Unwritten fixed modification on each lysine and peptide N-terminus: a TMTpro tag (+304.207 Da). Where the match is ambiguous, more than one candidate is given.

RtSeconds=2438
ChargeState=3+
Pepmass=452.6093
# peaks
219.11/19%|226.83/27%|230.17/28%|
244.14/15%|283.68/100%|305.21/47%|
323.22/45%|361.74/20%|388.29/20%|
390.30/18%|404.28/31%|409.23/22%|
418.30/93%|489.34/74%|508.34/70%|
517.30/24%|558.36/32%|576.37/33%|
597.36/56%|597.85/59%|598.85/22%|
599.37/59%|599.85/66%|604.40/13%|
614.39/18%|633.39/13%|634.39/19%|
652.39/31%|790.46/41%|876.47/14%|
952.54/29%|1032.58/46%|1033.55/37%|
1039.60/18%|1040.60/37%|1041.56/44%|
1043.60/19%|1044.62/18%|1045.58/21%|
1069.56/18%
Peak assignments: intact tag = 305.21, a1+ = 390.30, b1+ = 418.30, b2+ = 489.34, y2+ = 508.34, b3-H2O+ = 558.36, b3+ = 576.37, y4+ = 652.39
Call: LASQGSGK
Reliability: 99%
Other candidates: nothing close
Error: -0.4 ppm; Bonds covered: 5 of 7; Observed mass: 1354.806 Da

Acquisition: Peptides were generated by digestion with trypsin. The instrument in this experiment was Orbitrap Fusion Lumos.